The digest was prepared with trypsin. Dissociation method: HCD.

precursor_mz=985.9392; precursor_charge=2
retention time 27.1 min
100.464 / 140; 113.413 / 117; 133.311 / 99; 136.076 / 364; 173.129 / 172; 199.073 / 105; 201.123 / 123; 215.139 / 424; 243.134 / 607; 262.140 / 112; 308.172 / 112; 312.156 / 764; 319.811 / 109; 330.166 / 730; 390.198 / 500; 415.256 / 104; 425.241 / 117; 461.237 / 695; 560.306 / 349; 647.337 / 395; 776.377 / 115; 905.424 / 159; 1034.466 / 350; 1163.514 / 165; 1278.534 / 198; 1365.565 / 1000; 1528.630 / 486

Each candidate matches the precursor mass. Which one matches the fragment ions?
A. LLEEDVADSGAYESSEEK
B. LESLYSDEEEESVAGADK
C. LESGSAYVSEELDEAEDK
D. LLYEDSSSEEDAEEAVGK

B

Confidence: 99%
Annotated peaks:
Imm-Y 136.076
int SL-28 173.129
int SL 201.123
a2 215.139
b2 243.134
y2 262.140
b3-18 312.156
b3 330.166
y4 390.198
b4-18 425.241
y5 461.237
y6 560.306
y7 647.337
y8 776.377
y9 905.424
y10 1034.466
y11 1163.514
y12 1278.534
y13 1365.565
y14 1528.630